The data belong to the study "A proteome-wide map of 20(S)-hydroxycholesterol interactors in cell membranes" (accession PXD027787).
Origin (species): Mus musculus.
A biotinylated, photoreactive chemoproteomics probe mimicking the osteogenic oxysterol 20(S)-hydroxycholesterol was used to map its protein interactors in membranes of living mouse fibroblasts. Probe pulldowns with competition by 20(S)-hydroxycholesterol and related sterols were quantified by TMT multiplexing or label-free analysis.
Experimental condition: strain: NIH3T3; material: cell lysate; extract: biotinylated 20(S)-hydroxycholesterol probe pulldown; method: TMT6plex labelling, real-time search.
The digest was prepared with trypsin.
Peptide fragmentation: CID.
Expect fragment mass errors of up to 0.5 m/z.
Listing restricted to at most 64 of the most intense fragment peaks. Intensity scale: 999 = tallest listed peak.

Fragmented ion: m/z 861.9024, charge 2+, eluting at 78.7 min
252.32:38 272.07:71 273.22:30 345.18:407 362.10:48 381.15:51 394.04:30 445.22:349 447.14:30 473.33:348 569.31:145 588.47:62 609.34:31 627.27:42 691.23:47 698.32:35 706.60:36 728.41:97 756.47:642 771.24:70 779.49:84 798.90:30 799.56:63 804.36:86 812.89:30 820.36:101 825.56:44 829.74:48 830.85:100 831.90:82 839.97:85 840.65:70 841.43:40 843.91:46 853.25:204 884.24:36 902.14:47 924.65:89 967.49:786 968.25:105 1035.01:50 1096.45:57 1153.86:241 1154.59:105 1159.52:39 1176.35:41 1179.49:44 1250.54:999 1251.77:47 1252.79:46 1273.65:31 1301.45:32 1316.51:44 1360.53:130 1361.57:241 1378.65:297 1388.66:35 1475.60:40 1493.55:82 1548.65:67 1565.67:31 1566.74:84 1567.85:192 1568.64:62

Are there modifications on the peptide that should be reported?
Yes, namely a TMT 6/10/11-plex tag on the N-terminus and carbamidomethylation on C12.

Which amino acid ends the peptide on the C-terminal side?
Arginine (R)

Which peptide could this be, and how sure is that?
[TMT6plex]-DQPGEPATEFSC[Carbamidomethyl]R (0.99)

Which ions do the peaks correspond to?
345.18	b1
445.22	a2
473.33	b2
569.31	y4
609.34	b4-H2O
627.27	b4
698.32	y5
728.41	a5
756.47	b5
825.56	a6
853.25	parent-H2O++
924.65	b7
967.49	y8
1096.45	y9
1154.59	b9
1250.54	y11
1273.65	a10
1361.57	y12-NH3
1378.65	y12
1388.66	b11
1548.65	b12